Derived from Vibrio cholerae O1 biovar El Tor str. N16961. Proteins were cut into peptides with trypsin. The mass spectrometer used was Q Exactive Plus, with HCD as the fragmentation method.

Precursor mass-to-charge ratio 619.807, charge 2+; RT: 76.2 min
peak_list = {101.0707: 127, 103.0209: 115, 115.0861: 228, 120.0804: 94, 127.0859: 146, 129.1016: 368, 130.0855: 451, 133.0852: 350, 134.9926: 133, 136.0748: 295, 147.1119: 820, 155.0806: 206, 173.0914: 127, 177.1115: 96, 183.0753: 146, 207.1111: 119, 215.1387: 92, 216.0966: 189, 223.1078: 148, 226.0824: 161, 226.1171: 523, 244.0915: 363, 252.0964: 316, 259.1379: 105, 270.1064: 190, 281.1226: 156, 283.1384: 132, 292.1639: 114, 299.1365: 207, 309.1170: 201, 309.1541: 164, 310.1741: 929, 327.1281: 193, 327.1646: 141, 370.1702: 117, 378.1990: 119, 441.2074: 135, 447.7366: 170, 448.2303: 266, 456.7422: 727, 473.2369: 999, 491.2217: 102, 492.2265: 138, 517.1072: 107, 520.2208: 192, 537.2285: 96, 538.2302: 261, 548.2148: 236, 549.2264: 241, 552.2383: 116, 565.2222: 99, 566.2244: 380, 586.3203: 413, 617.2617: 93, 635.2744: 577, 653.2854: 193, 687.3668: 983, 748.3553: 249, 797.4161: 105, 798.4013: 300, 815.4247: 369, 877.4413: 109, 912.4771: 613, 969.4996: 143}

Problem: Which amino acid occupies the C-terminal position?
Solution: Lysine, K.

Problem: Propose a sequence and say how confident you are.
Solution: (-17.03)-QASGPQTIYYK (99%)

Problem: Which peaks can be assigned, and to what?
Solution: 101.07 immonium Q | 129.10 y1-H2O+ | 130.09 y1-NH3+ | 136.07 immonium Y | 147.11 y1+ | 155.08 a2+ | 183.08 b2+ | 215.14 int(TI) | 216.10 int(ASG) | 226.12 int(PQ) | 252.10 b3-H2O+ | 270.11 b3+ | 283.14 int(GPQ) | 292.16 y2-H2O+ | 309.12 b4-H2O+ | 309.15 int(PQT-H2O) | 310.17 y2+ | 327.13 b4+ | 327.16 int(PQT) | 370.17 int(SGPQ) | 378.20 int(TIY) | 447.74 y7-H2O++ | 448.23 y7-NH3++ | 456.74 y7++ | 473.24 y3+ | 552.24 b6+ | 586.32 y4+ | 635.27 b7-H2O+ | 653.29 b7+ | 687.37 y5+ | 748.36 b8-H2O+ | 797.42 y6-H2O+ | 798.40 y6-NH3+ | 815.42 y6+ | 912.48 y7+ | 969.50 y8+

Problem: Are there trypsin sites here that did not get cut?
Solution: It has none.

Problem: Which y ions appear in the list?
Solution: y1, y2, y3, y4, y5, y6, y7 and y8.

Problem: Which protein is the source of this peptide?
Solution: Gonadoliberin III-related protein (VC_1161, Q9KSU5), residues 101 to 111.

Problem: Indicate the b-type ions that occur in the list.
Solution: b2, b3, b4, b6 and b7.